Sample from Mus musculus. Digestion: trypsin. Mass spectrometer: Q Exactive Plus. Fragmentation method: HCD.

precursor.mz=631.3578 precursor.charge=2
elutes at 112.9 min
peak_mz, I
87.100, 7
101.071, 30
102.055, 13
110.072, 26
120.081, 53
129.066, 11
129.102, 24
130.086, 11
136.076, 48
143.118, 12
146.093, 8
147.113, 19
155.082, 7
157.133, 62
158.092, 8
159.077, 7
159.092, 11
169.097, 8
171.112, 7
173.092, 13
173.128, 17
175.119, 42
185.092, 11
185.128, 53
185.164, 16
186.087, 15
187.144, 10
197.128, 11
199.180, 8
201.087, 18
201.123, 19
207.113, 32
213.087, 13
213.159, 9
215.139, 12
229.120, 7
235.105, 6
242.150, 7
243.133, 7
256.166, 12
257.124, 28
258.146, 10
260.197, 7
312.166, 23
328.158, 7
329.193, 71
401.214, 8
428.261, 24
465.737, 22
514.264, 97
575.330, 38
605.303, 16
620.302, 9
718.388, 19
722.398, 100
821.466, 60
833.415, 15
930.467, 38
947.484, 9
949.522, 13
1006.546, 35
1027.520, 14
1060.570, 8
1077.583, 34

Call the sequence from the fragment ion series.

The precursor m/z of 631.3578 at charge 2+ translates to a neutral mass of 1260.701 Da.

y series, reading in from the C-terminus, initial value water plus a proton (19.018):
y1 175.119: +156.101 = R
y3 329.193: +154.074 = a gap, perhaps G + P
y4 428.261: +99.068 = V
y5 575.330: +147.069 = F
y6 722.398: +147.068 = F
y7 821.466: +99.068 = V
y8 949.522: +128.056 = Q
y9 1006.546: +57.024 = G
y10 1077.583: +71.037 = A
What is left from the last y ion to MH+: 184.13 = a gap, perhaps A + L/I

b ladder from the N-terminus, baseline proton = 1.007:
b2 185.128: +184.121 = a gap, perhaps A + L/I
b3 256.166: +71.038 = A

The steps fix <gap 184.121>AGQVFFV<gap 154.074>R, where a mass stands for residues that they leave open.

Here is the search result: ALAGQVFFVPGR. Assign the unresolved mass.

AL weighs 184.121, for the gap of 184.121.
PG weighs 154.074, for the gap of 154.074.
The whole peptide comes to 1260.698 Da, against 1260.701 measured.

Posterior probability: 0.99
Matched peaks: Imm-Q 101.071 | Imm-F 120.081 | AG internal 129.066 | PG internal 155.082 | a2 157.133 | y1-NH3 158.092 | y1 175.119 | b2 185.128 | GQ internal 186.087 | VP internal 197.128 | LAG internal 242.150 | b3 256.166 | AGQ internal 257.124 | y3-NH3 312.166 | y3 329.193 | y4 428.261 | y5 575.330 | y6 722.398 | y7 821.466 | y8 949.522 | y9 1006.546 | y10 1077.583